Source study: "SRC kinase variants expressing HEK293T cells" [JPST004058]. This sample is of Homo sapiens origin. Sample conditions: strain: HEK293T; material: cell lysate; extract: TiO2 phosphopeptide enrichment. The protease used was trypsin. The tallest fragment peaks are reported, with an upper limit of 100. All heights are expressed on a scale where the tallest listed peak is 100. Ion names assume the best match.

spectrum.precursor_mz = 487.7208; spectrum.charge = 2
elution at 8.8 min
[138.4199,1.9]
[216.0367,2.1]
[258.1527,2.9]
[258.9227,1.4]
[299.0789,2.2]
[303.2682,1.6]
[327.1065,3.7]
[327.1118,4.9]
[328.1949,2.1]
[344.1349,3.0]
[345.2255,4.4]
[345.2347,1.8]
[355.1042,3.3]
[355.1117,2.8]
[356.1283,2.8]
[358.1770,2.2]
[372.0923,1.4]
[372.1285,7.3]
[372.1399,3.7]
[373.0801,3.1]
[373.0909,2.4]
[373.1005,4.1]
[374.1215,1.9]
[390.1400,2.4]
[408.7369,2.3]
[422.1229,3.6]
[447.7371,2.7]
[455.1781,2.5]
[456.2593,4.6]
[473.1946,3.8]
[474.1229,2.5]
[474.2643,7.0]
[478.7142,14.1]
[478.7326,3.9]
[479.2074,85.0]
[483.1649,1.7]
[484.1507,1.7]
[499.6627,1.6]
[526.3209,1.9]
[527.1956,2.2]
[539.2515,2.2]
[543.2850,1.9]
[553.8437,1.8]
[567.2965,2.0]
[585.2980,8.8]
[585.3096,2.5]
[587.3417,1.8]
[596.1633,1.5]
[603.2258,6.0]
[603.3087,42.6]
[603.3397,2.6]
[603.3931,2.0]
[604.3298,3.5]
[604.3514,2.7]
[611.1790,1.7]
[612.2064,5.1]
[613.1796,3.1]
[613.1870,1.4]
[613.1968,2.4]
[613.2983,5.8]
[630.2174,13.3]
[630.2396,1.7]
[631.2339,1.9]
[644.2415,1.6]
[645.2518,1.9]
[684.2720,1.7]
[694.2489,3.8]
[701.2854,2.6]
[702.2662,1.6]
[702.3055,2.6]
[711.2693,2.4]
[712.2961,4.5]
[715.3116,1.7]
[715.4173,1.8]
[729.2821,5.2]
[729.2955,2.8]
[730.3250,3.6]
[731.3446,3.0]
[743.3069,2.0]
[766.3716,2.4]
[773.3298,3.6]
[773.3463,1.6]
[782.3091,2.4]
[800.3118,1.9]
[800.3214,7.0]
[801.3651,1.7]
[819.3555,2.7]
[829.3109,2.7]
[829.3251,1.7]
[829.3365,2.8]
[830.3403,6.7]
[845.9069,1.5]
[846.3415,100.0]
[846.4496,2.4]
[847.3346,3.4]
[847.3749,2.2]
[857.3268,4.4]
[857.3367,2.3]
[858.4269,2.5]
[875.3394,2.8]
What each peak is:
345.2255,y3
474.2643,y4
603.3087,y5
846.3415,y6
372.1285,b2
630.2174,b4
729.2821,b5
800.3214,b6
328.1949,y3-NH3
456.2593,y4-H2O
585.2980,y5-H2O
829.3109,y6-NH3
355.1042,b2-NH3
483.1649,b3-H2O
484.1507,b3-NH3
612.2064,b4-H2O
613.1870,b4-NH3
711.2693,b5-H2O
782.3091,b6-H2O
344.1349,a2
701.2854,a5
478.7142,p-H2O++
479.2074,p-NH3++
373.0801,int Y(ph)E
Peptide call: KY(ph)EEVAR
Assignment confidence: 99%
Competing matches: n/a
Modifications: phosphorylation on Y2; Formula: C39H64N11O16P; Calculated monoisotopic mass: 973.4270 Da; Bonds covered: 6 of 6; Residues whose order the peaks leave open: none